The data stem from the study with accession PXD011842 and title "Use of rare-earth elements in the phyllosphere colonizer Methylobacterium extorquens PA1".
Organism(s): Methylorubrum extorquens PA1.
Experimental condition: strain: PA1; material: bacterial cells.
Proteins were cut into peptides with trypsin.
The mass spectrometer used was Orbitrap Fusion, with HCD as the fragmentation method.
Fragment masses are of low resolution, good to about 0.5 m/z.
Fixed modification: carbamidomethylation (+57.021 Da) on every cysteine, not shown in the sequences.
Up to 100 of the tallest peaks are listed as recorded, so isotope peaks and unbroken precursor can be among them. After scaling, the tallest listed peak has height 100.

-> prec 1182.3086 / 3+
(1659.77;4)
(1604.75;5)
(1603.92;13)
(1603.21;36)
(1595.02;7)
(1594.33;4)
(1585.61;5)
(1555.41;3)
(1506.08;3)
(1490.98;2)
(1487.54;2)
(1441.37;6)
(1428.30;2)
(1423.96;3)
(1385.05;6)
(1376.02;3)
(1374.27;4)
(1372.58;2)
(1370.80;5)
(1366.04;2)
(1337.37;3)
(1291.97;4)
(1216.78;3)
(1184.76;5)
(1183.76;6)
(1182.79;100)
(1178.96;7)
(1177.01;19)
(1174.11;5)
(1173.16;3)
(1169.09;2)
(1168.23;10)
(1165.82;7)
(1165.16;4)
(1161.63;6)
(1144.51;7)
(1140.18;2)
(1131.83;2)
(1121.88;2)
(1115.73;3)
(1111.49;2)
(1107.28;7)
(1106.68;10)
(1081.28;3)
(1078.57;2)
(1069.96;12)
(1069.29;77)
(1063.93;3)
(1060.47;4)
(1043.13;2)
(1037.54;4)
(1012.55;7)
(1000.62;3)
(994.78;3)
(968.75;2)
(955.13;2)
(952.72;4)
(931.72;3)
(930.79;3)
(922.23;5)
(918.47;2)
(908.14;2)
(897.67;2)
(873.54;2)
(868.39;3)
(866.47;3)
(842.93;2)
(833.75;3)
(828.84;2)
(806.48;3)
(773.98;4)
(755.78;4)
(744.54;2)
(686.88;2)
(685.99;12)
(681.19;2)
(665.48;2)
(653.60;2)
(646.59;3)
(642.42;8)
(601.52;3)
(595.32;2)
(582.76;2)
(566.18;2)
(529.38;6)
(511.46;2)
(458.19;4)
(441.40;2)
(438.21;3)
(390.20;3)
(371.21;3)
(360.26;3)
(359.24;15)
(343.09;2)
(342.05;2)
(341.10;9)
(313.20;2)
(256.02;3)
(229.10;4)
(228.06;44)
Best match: [Carbamyl]-AIIPGAVISVRPVGVLVMEDDGGEDEKIIAVPSR
How sure: 40%
Also possible: none
Labelled peaks:
y3	359.24
y5	529.38
y6	642.42
y9	1012.55
y13	1370.80
y31²⁺	1603.21
y31³⁺	1069.29
y33³⁺	1144.51
b2	228.06
b4	438.21
b7	665.48
a3	313.20
b3 or y3-H2O	341.10
y13²⁺ or y19-H2O³⁺	685.99
y32³⁺ or y21-NH3²⁺	1106.68
y3 iso1	360.26